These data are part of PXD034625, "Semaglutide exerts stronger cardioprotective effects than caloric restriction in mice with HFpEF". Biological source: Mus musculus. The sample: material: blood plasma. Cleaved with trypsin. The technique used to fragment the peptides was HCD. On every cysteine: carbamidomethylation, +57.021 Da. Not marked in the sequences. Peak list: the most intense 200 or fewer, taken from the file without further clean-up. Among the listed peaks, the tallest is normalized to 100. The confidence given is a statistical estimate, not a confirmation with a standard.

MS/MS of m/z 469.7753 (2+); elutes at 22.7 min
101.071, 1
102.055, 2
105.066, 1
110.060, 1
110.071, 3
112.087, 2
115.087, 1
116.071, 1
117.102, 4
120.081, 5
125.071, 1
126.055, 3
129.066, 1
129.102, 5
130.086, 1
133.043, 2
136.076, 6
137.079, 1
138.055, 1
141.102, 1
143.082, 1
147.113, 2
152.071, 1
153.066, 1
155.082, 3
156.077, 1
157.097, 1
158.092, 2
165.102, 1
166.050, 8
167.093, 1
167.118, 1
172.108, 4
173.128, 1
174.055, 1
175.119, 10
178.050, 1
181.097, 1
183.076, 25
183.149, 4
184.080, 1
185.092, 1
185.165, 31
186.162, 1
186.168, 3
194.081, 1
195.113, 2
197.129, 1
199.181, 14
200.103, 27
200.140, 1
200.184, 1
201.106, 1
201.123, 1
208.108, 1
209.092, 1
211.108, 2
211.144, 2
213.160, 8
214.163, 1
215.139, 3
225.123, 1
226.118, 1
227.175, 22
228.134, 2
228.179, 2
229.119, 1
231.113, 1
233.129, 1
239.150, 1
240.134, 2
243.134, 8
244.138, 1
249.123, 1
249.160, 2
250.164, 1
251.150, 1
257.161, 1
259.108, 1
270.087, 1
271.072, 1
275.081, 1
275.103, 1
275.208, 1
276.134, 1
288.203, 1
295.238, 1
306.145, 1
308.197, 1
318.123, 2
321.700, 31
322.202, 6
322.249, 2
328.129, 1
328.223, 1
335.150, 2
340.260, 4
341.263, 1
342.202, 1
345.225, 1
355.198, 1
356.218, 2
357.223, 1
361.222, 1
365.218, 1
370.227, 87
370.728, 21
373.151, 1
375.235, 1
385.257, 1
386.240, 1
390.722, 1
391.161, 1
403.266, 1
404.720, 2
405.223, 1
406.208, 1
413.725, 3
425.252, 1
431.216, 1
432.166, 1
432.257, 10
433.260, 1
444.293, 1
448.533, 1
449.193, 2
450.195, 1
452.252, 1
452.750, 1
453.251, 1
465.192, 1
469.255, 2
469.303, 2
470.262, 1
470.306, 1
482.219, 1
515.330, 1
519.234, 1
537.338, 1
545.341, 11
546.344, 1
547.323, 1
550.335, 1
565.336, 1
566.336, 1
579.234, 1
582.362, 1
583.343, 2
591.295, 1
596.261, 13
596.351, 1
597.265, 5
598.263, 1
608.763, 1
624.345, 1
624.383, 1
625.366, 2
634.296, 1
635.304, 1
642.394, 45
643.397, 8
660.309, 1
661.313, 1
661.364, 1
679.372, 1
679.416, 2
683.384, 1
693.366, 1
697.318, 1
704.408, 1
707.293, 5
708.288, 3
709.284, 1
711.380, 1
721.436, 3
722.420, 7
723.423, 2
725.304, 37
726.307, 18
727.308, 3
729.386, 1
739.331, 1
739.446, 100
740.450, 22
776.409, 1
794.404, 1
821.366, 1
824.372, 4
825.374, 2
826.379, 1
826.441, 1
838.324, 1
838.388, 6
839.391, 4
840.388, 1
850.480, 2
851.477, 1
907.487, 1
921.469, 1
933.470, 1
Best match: AQPPLGSLR (99%)
Elemental formula: C41H71N13O12
Calculated monoisotopic mass: 937.5345 Da
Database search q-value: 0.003
Observed mass: 937.536 Da
Residues whose order the peaks leave open: A1-Q2
Explained peaks:
ion	m/z
immonium Q	101.071
immonium R-NH3	112.087
y1-NH3	158.092
int PP-CO	167.118
a2	172.108
int SL-CO	173.128
y1	175.119
b2-NH3	183.076
int PL-CO	183.149
b2-NH3 iso1	184.080
int PP	195.113
b2	200.103
b2 iso1	201.106
int SL	201.123
int PL	211.144
int QP	226.118
y2	288.203
int PPL	308.197
y6++	321.700
y6++ iso1	322.202
int PLGS	355.198
y3-H2O	357.223
y7-H2O++	361.222
int PPLG	365.218
y7++	370.227
y7++ iso1	370.728
y3	375.235
y8-H2O++	425.252
y4	432.257
y4 iso1	433.260
int PPLGS	452.252
y5	545.341
y5 iso1	546.344
int PPLGSL	565.336
int PPLGSL iso1	566.336
y6-H2O	624.383
y6-NH3	625.366
y6	642.394
y6 iso1	643.397
y7-H2O	721.436
y7-NH3	722.420
y7-NH3 iso1	723.423
y7	739.446
y7 iso1	740.450
y8-NH3	850.480
y8-NH3 iso1	851.477